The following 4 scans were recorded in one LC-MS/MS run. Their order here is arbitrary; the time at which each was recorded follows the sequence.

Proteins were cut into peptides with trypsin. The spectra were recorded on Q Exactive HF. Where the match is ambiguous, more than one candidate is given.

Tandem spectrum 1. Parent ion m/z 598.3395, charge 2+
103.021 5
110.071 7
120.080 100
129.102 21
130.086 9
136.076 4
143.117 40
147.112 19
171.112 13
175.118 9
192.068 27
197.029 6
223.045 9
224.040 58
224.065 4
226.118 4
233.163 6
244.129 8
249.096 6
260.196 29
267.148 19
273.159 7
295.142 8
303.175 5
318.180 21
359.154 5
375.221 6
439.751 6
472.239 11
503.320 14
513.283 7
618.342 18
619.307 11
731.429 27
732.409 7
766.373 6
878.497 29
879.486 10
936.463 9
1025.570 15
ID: GLFFIDKDLK, 99%
Annotated peaks:
| m/z | ion |
|---|---|
| 120.080 | immonium F |
| 129.102 | y1-H2O |
| 130.086 | y1-NH3 |
| 143.117 | a2 |
| 147.112 | y1 |
| 171.112 | b2 |
| 244.129 | internal DK |
| 260.196 | y2 |
| 267.148 | internal FF-CO |
| 295.142 | internal FF |
| 318.180 | b3 |
| 359.154 | internal DKD |
| 375.221 | y3 |
| 439.751 | y7 2+ |
| 472.239 | internal IDKD |
| 503.320 | y4 |
| 513.283 | y8 2+ |
| 618.342 | y5 |
| 731.429 | y6 |
| 878.497 | y7 |
| 1025.570 | y8 |
RT: 44.1 min

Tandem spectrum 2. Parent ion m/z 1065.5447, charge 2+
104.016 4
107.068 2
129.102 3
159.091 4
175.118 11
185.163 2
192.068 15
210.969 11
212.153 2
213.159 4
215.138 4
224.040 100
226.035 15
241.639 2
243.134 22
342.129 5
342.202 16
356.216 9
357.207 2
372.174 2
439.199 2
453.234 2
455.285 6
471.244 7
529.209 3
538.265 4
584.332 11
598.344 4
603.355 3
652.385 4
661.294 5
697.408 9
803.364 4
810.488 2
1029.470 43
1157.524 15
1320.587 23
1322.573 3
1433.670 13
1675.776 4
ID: IEVLELLYQPEAAGEYHR, 99%
Annotated peaks:
| m/z | ion |
|---|---|
| 175.118 | y1 |
| 185.163 | internal VL-CO |
| 213.159 | internal VL |
| 215.138 | a2 |
| 243.134 | b2 |
| 342.202 | b3 |
| 356.216 | internal LEL |
| 455.285 | b4 |
| 471.244 | internal EVLE |
| 584.332 | b5 |
| 661.294 | y5 |
| 697.408 | b6 |
| 803.364 | y7 |
| 810.488 | b7 |
| 1029.470 | y9 |
| 1157.524 | y10 |
| 1320.587 | y11 |
| 1433.670 | y12 |
| 1675.776 | y14 |
RT: 52.6 min

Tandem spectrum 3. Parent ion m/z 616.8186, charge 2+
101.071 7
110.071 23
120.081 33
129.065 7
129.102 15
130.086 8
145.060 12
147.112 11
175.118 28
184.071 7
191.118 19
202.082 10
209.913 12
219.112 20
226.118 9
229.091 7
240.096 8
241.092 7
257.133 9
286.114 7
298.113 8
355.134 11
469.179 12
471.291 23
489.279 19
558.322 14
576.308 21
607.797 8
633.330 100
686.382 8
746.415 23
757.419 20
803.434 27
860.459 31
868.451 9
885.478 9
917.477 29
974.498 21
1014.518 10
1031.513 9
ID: FAEQAQSPQVK, 99%
Annotated peaks:
| m/z | ion |
|---|---|
| 101.071 | immonium Q |
| 120.081 | immonium F |
| 129.102 | y1-H2O |
| 130.086 | y1-NH3 |
| 147.112 | y1 |
| 191.118 | a2 |
| 219.112 | b2 |
| 471.291 | y4 |
| 558.322 | y5 |
| 686.382 | y6 |
| 757.419 | y7 |
| 868.451 | y8-NH3 |
| 885.478 | y8 |
| 1014.518 | y9 |
RT: 21.4 min

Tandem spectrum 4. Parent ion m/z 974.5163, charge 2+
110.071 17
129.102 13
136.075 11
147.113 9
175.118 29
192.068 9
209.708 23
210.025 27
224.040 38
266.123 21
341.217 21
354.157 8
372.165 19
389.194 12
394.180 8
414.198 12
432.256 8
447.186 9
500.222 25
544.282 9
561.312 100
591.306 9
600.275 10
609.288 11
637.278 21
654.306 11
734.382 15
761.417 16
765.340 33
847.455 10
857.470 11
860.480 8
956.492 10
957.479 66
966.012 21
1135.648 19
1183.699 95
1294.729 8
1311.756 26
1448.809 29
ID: FSHQHQPLLVSLESLGR, 90%
Annotated peaks:
| m/z | ion |
|---|---|
| 110.071 | immonium H |
| 175.118 | y1 |
| 266.123 | internal HQ |
| 354.157 | b3-H2O |
| 372.165 | b3 |
| 394.180 | internal QHQ |
| 432.256 | y4 |
| 500.222 | b4 |
| 609.288 | a5 |
| 637.278 | b5 |
| 761.417 | y7 |
| 765.340 | b6 |
| 857.470 | y15 2+ |
| 860.480 | y8 |
| 966.012 | prec-NH3 2+ |
| 1183.699 | y11 |
| 1294.729 | y12-NH3 |
| 1311.756 | y12 |
| 1448.809 | y13 |
RT: 42.9 min